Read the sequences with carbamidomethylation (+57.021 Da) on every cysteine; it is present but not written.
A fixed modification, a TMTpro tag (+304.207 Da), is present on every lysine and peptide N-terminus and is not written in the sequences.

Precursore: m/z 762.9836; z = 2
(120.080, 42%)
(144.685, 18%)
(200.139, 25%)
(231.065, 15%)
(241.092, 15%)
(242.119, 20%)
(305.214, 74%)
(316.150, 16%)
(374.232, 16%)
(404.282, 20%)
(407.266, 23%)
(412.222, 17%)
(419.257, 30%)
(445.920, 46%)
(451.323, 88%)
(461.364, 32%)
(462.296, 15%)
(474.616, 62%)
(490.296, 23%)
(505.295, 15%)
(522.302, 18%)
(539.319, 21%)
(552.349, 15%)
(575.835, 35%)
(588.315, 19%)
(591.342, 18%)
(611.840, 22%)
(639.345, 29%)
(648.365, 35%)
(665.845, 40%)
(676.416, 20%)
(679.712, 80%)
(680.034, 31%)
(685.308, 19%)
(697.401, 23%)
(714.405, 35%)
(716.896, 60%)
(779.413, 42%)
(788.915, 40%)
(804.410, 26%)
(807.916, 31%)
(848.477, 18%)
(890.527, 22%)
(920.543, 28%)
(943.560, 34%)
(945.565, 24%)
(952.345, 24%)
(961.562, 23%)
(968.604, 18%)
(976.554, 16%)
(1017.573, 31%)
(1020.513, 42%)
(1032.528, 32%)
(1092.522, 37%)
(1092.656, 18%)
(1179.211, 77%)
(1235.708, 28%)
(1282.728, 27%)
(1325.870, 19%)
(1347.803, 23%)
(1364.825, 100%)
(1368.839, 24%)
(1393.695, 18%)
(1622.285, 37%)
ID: NATGISLIK (prob. 85%) / anything else (prob. 15%)
Molecular formula: C56[13C]14H123N13[15N]4O19; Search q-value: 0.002; Order not fixed by the main ion series: I5-S6
Peak annotations:
(120.080, 42%) none
(144.685, 18%) none
(200.139, 25%) none
(231.065, 15%) none
(241.092, 15%) none
(242.119, 20%) none
(305.214, 74%) cleaved tag
(316.150, 16%) none
(374.232, 16%) none
(404.282, 20%) none
(407.266, 23%) none
(412.222, 17%) none
(419.257, 30%) b(1)+
(445.920, 46%) none
(451.323, 88%) y(1)+
(461.364, 32%) none
(462.296, 15%) a(2)+
(474.616, 62%) none
(490.296, 23%) b(2)+
(505.295, 15%) none
(522.302, 18%) none
(539.319, 21%) none
(552.349, 15%) none
(575.835, 35%) none
(588.315, 19%) none
(591.342, 18%) b(3)+
(611.840, 22%) none
(639.345, 29%) none
(648.365, 35%) b(4)+
(665.845, 40%) none
(676.416, 20%) none
(679.712, 80%) none
(680.034, 31%) none
(685.308, 19%) none
(697.401, 23%) none
(714.405, 35%) none
(716.896, 60%) none
(779.413, 42%) none
(788.915, 40%) none
(804.410, 26%) none
(807.916, 31%) none
(848.477, 18%) b(6)+
(890.527, 22%) none
(920.543, 28%) none
(943.560, 34%) b(7)-H2O+
(945.565, 24%) none
(952.345, 24%) none
(961.562, 23%) b(7)+
(968.604, 18%) none
(976.554, 16%) none
(1017.573, 31%) none
(1020.513, 42%) none
(1032.528, 32%) none
(1092.522, 37%) none
(1092.656, 18%) none
(1179.211, 77%) none
(1235.708, 28%) none
(1282.728, 27%) none
(1325.870, 19%) none
(1347.803, 23%) none
(1364.825, 100%) none
(1368.839, 24%) none
(1393.695, 18%) none
(1622.285, 37%) none

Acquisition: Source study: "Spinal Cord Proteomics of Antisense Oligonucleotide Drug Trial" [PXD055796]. Sample from Homo sapiens. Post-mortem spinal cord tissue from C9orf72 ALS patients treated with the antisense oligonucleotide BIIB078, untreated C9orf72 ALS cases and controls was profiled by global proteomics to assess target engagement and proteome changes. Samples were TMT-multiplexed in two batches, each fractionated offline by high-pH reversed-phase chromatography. The sample: run type: fraction series; material: spinal cord tissue; extract: high-pH reversed-phase peptide fraction; fraction: 23. The protein sample was treated with trypsin for digestion. Recorded with HCD fragmentation (instrument: Orbitrap Astral).